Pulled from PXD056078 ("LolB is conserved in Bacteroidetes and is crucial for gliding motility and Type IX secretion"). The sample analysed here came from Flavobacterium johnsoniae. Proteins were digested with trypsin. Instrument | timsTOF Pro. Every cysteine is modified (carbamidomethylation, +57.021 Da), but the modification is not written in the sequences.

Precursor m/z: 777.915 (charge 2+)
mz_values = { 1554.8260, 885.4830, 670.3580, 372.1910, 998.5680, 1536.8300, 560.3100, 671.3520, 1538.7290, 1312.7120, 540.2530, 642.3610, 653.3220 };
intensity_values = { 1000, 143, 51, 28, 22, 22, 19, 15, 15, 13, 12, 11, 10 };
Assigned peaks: 560.3100 = y5; 885.4830 = y8; 998.5680 = y9; 1312.7120 = y12; 372.1910 = b4; 670.3580 = b7; 671.3520 = y6-H2O; 540.2530 = b6-NH3; 653.3220 = b7-NH3; 642.3610 = a7; 1554.8260 = prec
Best candidate: GGKEGQLPVEGTINR (90%)
Chemical formula: C65H111N21O23; Monoisotopic mass: 1553.8162 Da; Matched intensity: 97%; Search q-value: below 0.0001; Precursor neutral mass: 1553.815 Da